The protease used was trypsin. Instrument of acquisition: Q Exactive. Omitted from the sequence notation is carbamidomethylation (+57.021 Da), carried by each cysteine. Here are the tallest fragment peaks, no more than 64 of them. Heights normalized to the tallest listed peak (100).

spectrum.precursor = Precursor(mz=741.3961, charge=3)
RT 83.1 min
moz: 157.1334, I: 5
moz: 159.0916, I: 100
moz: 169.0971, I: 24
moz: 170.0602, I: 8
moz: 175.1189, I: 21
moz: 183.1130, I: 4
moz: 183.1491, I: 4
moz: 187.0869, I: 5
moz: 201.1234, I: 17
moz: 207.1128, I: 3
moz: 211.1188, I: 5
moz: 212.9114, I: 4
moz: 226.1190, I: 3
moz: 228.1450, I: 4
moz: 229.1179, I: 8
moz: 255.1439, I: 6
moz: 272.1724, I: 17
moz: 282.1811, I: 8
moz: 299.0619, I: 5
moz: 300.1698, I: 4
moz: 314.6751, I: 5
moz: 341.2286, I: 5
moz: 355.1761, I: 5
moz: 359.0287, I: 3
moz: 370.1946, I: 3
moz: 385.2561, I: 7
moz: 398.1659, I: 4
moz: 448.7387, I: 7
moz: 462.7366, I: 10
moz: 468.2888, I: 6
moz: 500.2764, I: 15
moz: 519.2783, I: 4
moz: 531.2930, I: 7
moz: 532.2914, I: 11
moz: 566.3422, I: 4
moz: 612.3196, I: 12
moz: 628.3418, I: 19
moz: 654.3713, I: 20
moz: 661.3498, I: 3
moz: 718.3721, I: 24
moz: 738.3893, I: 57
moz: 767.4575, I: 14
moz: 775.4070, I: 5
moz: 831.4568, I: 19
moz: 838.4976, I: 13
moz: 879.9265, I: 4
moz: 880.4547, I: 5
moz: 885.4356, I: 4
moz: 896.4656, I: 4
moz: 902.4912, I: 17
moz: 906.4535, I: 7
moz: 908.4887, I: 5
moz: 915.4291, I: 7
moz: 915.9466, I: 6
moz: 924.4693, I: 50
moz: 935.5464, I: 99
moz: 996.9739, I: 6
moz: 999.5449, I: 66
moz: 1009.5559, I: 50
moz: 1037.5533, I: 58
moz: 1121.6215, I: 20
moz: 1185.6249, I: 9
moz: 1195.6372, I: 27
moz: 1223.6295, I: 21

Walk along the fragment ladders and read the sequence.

Precursor at m/z 741.3961 and 3+, hence neutral mass 2221.166 Da.

y ladder, read from the C-terminal end, beginning with water plus a proton (19.018):
y1 175.1189: +156.1011 = R
y2 272.1724: +97.0535 = P
y3 385.2561: +113.0837 = L/I
y4 532.2914: +147.0353 = M(+15.99)
y5 718.3721: +186.0807 = W
y6 831.4568: +113.0847 = L/I
y7 902.4912: +71.0344 = A
y8 999.5449: +97.0537 = P
y9 1185.6249: +186.0800 = W
Final y -> MH+: 1036.55 = a gap of unknown composition

The b ions, taken from the N-terminus, build up from a proton (1.007):
b2 228.1450: +227.1377 = a gap (could be A + R, or L/I + N, or Q + V, in either order)
b3 341.2286: +113.0836 = L/I
b5 566.3422: +225.1136 = a gap (could be P + Q, in either order)
b7 738.3893: +172.0471 = a gap (could be D + G, in either order)
b8 924.4693: +186.0800 = W
b9 1037.5533: +113.0840 = L/I
b10 1223.6295: +186.0762 = W

That gives [227.1377]L[225.1136][172.0471]WLWPALWM[Oxidation]LPR; these steps do not settle the rest. L stands for leucine or isoleucine, which have the same mass.

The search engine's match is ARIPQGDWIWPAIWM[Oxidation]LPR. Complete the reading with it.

227.1377 = AR (calculated 227.138)
225.1136 = PQ (calculated 225.111)
172.0471 = GD (calculated 172.048)
Peptide mass: 2221.162 Da (calculated).

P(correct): 99%
Annotation:
159.0916 → immonium W
935.5464 → y8-CH4SO
999.5449 → y8
1037.5533 → b9
738.3893 → b7
1009.5559 → a9
924.4693 → b8
1195.6372 → a10
718.3721 → y5
169.0971 → internal-PA
1223.6295 → b10
175.1189 → y1
1121.6215 → y9-CH4SO
654.3713 → y5-CH4SO
831.4568 → y6
272.1724 → y2
902.4912 → y7
500.2764 → y8^2
767.4575 → y6-CH4SO
838.4976 → y7-CH4SO
612.3196 → b10^2
532.2914 → y4
462.7366 → b8^2
1185.6249 → y9
282.1811 → internal-PAI
385.2561 → y3
906.4535 → b8-H2O
255.1439 → y2-NH3
341.2286 → b3
211.1188 → b2-NH3
355.1761 → internal-WPA
519.2783 → b9^2
398.1659 → internal-PQGD
300.1698 → internal-WI
228.1450 → b2
566.3422 → b5
226.1190 → internal-PQ